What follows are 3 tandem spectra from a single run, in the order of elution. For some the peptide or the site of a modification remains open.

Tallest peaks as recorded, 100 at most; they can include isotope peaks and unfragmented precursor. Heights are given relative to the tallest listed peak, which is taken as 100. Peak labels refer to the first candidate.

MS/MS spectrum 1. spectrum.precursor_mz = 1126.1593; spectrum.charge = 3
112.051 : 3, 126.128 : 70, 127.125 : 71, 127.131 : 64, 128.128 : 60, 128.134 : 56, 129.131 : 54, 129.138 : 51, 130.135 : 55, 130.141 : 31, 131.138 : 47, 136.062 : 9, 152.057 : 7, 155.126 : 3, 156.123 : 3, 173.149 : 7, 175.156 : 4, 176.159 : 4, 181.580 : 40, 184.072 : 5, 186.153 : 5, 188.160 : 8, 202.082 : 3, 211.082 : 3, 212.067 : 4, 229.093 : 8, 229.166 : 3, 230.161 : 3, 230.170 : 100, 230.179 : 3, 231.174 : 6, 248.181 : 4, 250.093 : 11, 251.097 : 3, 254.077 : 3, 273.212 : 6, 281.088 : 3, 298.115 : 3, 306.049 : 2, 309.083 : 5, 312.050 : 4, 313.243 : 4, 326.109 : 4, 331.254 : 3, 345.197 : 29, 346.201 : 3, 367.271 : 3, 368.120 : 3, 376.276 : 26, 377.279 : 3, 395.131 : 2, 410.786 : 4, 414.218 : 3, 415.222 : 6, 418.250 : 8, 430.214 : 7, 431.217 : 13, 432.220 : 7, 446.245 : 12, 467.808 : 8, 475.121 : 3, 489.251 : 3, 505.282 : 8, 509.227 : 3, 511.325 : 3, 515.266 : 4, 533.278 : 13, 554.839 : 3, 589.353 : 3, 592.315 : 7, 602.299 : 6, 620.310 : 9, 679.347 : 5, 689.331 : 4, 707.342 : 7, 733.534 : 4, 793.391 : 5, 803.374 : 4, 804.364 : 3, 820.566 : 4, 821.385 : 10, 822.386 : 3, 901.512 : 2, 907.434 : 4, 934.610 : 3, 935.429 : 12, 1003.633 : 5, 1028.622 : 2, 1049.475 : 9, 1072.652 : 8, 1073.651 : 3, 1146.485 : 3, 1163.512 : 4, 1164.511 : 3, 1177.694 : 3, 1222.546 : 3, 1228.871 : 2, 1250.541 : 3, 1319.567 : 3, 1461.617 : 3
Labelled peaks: 376.276 y1+ +K[TMT6plex], 733.534 y2+ +K[TMT6plex], 367.271 y2++, 820.566 y3+ +S, 410.786 y3++, 934.610 y4+ +N, 467.808 y4++, 511.325 y5++ +S, 554.839 y6++ +S, 345.197 b1+ +[TMT6plex]-D, 446.245 b2+ +T, 533.278 b3+ +S, 620.310 b4+ +S, 707.342 b5+ +S, 821.385 b6+ +N, 935.429 b7+ +N, 1049.475 b8+ +N, 1163.512 b9+ +N, 1250.541 b10+ +S, 1003.633 y5-H2O+, 1177.694 y7-H3PO4+, 589.353 y7-H3PO4++, 515.266 b3-H2O+, 602.299 b4-H2O+, 689.331 b5-H2O+, 803.374 b6-H2O+, 804.364 b6-NH3+, 1146.485 b9-NH3+, 1461.617 b12-NH3+, 418.250 a2+, 505.282 a3+, 592.315 a4+, 679.347 a5+, 793.391 a6+, 907.434 a7+, 1222.546 a10+, 230.170 intact tag, 126.128 reporter, 127.125 reporter, 127.131 reporter, 128.128 reporter, 128.134 reporter, 129.131 reporter, 129.138 reporter, 130.135 reporter, 130.141 reporter, 131.138 reporter, 231.174 intact tag M+1, 346.201 b1+ M+1, 377.279 y1+ M+1, 822.386 b6+ M+1, 1164.511 b9+ M+1
Match: [TMT6plex]-DTSSSNNNNSNNNNNNS[Phospho]S[Phospho]SSNSK[TMT6plex]K[TMT6plex] (confidence 0.40); alternatively [TMT6plex]-DTSSSNNNNSNNNNNNS[Phospho]SSS[Phospho]NSK[TMT6plex]K[TMT6plex] (confidence 0.25); alternatively [TMT6plex]-DTSSSNNNNSNNNNNNS[Phospho]SS[Phospho]SNSK[TMT6plex]K[TMT6plex] (confidence 0.15); alternatively [TMT6plex]-DTSSSNNNNS[Phospho]NNNNNNS[Phospho]SSSNSK[TMT6plex]K[TMT6plex] (confidence 0.10)
Localization is not certain.
From protein: Eukaryotic translation initiation factor 5, putative (PF3D7_1206700, Q8I5X8)
Position in protein: 219-242

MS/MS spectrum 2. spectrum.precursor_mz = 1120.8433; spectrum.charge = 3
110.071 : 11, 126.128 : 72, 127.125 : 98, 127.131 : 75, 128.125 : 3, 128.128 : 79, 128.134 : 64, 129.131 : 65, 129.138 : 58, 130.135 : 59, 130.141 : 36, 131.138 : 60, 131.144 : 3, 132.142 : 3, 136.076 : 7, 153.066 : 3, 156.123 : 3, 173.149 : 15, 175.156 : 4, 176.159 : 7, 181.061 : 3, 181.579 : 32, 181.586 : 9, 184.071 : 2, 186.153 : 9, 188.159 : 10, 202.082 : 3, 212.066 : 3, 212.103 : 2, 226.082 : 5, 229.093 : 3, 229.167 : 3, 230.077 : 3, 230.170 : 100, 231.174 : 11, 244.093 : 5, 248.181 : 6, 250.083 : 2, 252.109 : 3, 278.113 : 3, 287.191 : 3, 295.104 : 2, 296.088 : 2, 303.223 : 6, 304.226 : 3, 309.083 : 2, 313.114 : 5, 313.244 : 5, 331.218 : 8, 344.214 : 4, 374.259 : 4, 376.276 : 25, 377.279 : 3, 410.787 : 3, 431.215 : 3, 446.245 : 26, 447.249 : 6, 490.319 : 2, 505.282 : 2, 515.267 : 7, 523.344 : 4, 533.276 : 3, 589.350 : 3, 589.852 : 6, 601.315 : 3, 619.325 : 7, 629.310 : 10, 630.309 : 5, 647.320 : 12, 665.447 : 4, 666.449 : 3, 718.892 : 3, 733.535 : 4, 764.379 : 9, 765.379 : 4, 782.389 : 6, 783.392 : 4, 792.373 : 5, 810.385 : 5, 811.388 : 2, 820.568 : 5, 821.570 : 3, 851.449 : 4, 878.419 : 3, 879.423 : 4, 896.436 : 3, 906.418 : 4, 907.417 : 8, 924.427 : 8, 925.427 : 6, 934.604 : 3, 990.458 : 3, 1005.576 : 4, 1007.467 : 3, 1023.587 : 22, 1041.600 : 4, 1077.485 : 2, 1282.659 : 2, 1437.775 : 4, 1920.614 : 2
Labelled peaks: 376.276 y1+ +K[TMT6plex], 733.535 y2+ +K[TMT6plex], 820.568 y3+ +S, 410.787 y3++, 934.604 y4+ +N, 589.350 y6++ +NE, 718.892 y9++ +SGD, 331.218 b1+ +[TMT6plex]-T, 446.245 b2+ +D, 533.276 b3+ +S, 647.320 b4+ +N, 810.385 b5+ +Y, 924.427 b6+ +N, 515.267 b3-H2O+, 629.310 b4-H2O+, 792.373 b5-H2O+, 906.418 b6-H2O+, 1007.467 b7-CH4SO+, 303.223 a1+, 505.282 a3+, 619.325 a4+, 782.389 a5+, 896.436 a6+, 136.076 Y immonium, 230.170 intact tag, 126.128 reporter, 127.125 reporter, 127.131 reporter, 128.125 reporter, 128.128 reporter, 128.134 reporter, 129.131 reporter, 129.138 reporter, 130.135 reporter, 130.141 reporter, 131.138 reporter, 131.144 reporter, 132.142 reporter M+1, 231.174 intact tag M+1, 377.279 y1+ M+1, 447.249 b2+ M+1, 630.309 b4-H2O+ M+1, 783.392 a5+ M+1, 811.388 b5+ M+1, 821.570 y3+ M+1, 925.427 b6+ M+1
Match: [TMT6plex]-TDSNYNM[Oxidation]S[Phospho]NENESISGDNENSK[TMT6plex]K[TMT6plex] (confidence 0.65); alternatively [TMT6plex]-TDSNYNM[Oxidation]SNENES[Phospho]ISGDNENSK[TMT6plex]K[TMT6plex] (confidence 0.35)
Localization is not certain.
From protein: Serine/threonine-protein phosphatase (PF3D7_1018200, C6S3C9)
Position in protein: 2021-2043

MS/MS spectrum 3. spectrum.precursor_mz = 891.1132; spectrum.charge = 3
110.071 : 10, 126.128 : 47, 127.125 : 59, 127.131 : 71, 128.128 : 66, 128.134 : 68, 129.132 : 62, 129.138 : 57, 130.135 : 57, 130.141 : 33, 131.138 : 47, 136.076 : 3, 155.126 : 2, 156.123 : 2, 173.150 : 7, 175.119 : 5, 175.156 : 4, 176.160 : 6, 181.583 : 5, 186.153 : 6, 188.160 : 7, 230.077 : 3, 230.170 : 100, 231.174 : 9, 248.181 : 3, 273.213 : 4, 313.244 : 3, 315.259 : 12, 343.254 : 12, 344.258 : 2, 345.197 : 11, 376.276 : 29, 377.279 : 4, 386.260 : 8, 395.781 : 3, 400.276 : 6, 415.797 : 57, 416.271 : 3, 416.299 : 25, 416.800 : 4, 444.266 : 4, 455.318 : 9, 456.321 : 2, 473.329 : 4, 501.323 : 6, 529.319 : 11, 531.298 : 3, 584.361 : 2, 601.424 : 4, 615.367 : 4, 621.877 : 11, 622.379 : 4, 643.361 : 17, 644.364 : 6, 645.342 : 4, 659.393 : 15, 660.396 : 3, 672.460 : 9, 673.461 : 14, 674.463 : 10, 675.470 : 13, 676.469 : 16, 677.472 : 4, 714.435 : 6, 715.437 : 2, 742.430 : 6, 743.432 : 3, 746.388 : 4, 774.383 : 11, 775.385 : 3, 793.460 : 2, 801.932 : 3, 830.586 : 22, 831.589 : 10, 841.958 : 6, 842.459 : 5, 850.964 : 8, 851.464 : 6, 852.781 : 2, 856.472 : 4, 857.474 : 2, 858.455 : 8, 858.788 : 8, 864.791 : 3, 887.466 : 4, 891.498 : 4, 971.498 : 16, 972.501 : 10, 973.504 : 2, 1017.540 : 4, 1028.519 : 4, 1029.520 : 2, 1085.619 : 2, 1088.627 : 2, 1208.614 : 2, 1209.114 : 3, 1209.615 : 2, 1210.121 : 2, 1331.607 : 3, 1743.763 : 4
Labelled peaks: 376.276 y1+ +K[TMT6plex], 659.393 y4+ +PGE, 621.877 y7++ +PK[TMT6plex]E, 345.197 b1+ +[TMT6plex]-D, 444.266 b2+ +V, 531.298 b3+ +S, 645.342 b4+ +N, 774.383 b5+ +E, 887.466 b6+ +I, 1331.607 b11-H3PO4+, 416.271 a2+, 746.388 a5+, 858.455 precursor-H3PO4+++, 230.170 intact tag, 126.128 reporter, 127.125 reporter, 127.131 reporter, 128.128 reporter, 128.134 reporter, 129.132 reporter, 129.138 reporter, 130.135 reporter, 130.141 reporter, 131.138 reporter, 231.174 intact tag M+1, 377.279 y1+ M+1, 622.379 y7++ M+1, 660.396 y4+ M+1, 775.385 b5+ M+1, 858.788 precursor-H3PO4+++ M+1
Match: [TMT6plex]-DVSNEISC[Carbamidomethyl]GGT[Phospho]PK[TMT6plex]EPGEK[TMT6plex] (confidence 0.55); alternatively [TMT6plex]-DVSNEIS[Phospho]C[Carbamidomethyl]GGTPK[TMT6plex]EPGEK[TMT6plex] (confidence 0.45)
Localization is not certain.
From protein: Uncharacterized protein (PF3D7_1364400, A0A5K1K8L4)
Position in protein: 272-289
Probable co-eluting peptide: [TMT6plex]-LGENVNDGAS[Phospho]ENSEDPK[TMT6plex]K[TMT6plex] (3+, m/z 890.78): 400.276 b2+, 529.319 b3+, 643.361 b4+, 742.430 b5+, 830.586 y3+, 856.472 b6+, 971.498 b7+, 1028.519 b8+

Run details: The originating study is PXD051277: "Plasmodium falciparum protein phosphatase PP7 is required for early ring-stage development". Sample species: Plasmodium falciparum 3D7. Experimental condition: strain: 3D7 DiCre PP7-HA:loxP; material: schizonts (saponin-lysed parasite pellet); medium: RPMI 1640 with Albumax II in human erythrocytes; extract: SMOAC phosphopeptide enrichment, basic reversed-phase fractionation; tmt channels: vehicle (DMSO) vs rapamycin-induced PP7 disruption, 5 each; fraction: fraction 4. Enzyme: trypsin. Note that the data were acquired on Orbitrap Eclipse with HCD fragmentation.